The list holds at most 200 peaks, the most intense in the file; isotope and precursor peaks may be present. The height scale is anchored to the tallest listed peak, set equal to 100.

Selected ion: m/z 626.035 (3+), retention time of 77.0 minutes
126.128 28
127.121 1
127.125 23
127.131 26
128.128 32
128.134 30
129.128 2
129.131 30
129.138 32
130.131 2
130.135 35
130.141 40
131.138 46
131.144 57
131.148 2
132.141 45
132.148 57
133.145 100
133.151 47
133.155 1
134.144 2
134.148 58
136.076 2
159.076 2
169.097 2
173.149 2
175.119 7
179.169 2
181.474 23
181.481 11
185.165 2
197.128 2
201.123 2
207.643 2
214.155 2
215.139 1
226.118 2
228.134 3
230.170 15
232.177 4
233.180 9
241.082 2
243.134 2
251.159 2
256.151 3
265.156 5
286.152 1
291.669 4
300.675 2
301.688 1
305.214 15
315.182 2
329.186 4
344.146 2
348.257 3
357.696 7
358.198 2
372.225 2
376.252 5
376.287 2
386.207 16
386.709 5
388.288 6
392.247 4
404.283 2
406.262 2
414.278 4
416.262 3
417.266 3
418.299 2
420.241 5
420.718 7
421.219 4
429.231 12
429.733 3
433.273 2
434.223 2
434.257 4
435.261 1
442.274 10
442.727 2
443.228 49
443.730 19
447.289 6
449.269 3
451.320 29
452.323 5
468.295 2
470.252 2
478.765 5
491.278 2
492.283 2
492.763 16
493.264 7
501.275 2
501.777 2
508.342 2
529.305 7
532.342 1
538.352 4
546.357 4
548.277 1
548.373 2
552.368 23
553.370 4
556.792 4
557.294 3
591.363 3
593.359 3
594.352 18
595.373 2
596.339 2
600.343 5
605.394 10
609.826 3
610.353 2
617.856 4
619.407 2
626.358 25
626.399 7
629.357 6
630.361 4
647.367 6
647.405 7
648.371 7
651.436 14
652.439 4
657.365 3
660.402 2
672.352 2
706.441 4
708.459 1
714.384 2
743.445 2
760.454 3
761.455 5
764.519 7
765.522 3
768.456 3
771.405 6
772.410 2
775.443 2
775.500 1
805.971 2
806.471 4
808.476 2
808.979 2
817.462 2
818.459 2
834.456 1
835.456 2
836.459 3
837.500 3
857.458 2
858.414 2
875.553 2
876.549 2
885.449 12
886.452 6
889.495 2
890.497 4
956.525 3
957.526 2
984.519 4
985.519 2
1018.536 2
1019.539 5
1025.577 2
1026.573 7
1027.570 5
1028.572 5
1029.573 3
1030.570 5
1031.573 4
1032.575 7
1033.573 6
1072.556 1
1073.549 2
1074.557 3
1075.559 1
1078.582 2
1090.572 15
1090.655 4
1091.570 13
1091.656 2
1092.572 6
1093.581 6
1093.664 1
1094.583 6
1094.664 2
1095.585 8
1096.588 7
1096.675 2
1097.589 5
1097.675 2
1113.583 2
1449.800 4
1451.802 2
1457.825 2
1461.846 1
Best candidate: [+304.2071]-HSAGGGNVQIVTK[+304.2071], 99%
Formula: C69[13C]14H140N20[15N]4O24 | Monoisotopic mass: 1875.0823 Da | Matched intensity: 66% | Bonds covered: 12 of 12 | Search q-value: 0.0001 | Neutral mass: 1875.083 Da
Fragment ions: 133.15 tag reporter; 134.15 tag reporter; 132.15 tag reporter; 131.14 tag reporter; 443.23 b7²⁺; 133.15 tag reporter; 131.14 tag reporter; 132.14 tag reporter; 130.14 tag reporter; 130.14 tag reporter; 128.13 tag reporter; 129.14 tag reporter; 129.13 tag reporter; 128.13 tag reporter; 451.32 y1; 126.13 tag reporter; 127.13 tag reporter; 127.13 tag reporter; 552.37 y2; 443.73 b7²⁺ iso1; 386.21 b6²⁺; 492.76 b8²⁺; 305.21 whole tag; 651.44 y3; 885.45 b7; 442.27 b1; 764.52 y4; 357.70 b5²⁺; 493.26 b8²⁺ iso1; 529.31 b2; 886.45 b7 iso1; 771.41 b6; 386.71 b6²⁺ iso1; 452.32 y1 iso1; 600.34 b3; 265.16 b2²⁺; 984.52 b8; 652.44 y3 iso1; 291.67 b3-H2O²⁺; 553.37 y2 iso1; 556.79 b9²⁺; 329.19 b4²⁺; 414.28 a1; 256.15 b2-H2O²⁺; 557.29 b9²⁺ iso1; 956.53 a8; 765.52 y4 iso1; 657.37 b4; 714.38 b5; 300.68 b3²⁺; 131.15 tag reporter; 358.20 b5²⁺ iso1; 876.55 y5-NH3 iso1; 857.46 a7; 875.55 y5-NH3; 985.52 b8 iso1; 130.13 tag reporter; 772.41 b6 iso1; 129.13 tag reporter; 134.14 tag reporter; 957.53 a8 iso1; 434.22 b7-H2O²⁺; 127.12 tag reporter; 548.28 b9-NH3²⁺; 133.16 tag reporter

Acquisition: The study's record names Homo sapiens and Mus musculus. The protease used was trypsin. Recorded with HCD fragmentation (instrument: Orbitrap Eclipse).